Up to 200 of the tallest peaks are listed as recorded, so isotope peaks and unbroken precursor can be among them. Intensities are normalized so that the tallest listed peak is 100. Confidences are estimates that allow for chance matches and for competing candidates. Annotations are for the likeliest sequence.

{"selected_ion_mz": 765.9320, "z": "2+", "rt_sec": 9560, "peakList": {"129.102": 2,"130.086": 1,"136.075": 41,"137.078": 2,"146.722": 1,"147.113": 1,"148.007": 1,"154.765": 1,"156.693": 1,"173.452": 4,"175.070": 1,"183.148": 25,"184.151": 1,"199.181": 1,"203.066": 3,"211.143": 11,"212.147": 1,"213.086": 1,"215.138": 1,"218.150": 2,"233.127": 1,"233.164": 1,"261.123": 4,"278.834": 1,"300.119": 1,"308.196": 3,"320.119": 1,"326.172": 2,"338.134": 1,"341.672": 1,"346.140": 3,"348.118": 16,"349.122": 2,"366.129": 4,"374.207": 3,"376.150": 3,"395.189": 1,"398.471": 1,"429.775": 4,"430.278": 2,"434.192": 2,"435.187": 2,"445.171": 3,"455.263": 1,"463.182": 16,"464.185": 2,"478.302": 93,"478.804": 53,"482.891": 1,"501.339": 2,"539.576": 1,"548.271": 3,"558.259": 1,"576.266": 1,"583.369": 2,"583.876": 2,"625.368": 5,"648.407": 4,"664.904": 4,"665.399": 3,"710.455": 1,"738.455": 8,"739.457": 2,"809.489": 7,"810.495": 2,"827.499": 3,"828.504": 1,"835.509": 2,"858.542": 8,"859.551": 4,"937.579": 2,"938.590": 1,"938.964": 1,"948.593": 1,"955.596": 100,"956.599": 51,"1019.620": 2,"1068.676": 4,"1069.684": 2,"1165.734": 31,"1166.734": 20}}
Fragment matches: 147.11 is y1, 218.15 is y2, 501.34 is y5, 648.41 is y6, 858.54 is y8, 429.78 is y8 2+, 955.60 is y9, 478.30 is y9 2+, 1068.68 is y10, 1165.73 is y11, 583.37 is y11 2+, 664.90 is y12 2+, 203.07 is b2, 366.13 is b3, 463.18 is b4, 576.27 is b5, 129.10 is y1-H2O, 130.09 is y1-NH3, 348.12 is b3-H2O, 445.17 is b4-H2O, 558.26 is b5-H2O, 175.07 is a2, 338.13 is a3, 435.19 is a4, 548.27 is a5, 183.15 is int PI-CO, 211.14 is int PI, 233.13 is int YP-CO, 261.12 is int YP, 308.20 is int PIP, 374.21 is int YPI, 455.26 is int PPIF, 625.37 is int PPIFGL, 665.40 is int PIPPIF, 136.08 is Imm-Y, 137.08 is Imm-Y iso1, 184.15 is int PI-CO iso1, 212.15 is int PI iso1, 349.12 is b3-H2O iso1, 430.28 is y8 2+ iso1, 464.19 is b4 iso1, 478.80 is y9 2+ iso1, 583.88 is y11 2+ iso1, 859.55 is y8 iso1, 956.60 is y9 iso1, 1069.68 is y10 iso1, 1166.73 is y11 iso1
Possible sequences:
1. DSYPIPPIFGLLAK 0.99
PTMs: none
Molecular formula: C75H115N15O19
Monoisotopic mass: 1529.8494 Da
Error: +0.1 ppm
Explained intensity: 90%
Bonds covered: 9 of 13
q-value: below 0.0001
Protein match: Phosphoribosylformylglycinamidine cyclo-ligase (purM, A0ABV2FZA7)
Protein positions: 273-286
Measured neutral mass: 1529.849 Da

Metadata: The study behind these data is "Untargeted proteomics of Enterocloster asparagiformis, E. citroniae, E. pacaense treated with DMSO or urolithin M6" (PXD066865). Conditions of this sample: material: cell lysate; treatment: vehicle (DMSO); time: 4 h. Proteins were digested with trypsin. Acquired on Orbitrap Fusion.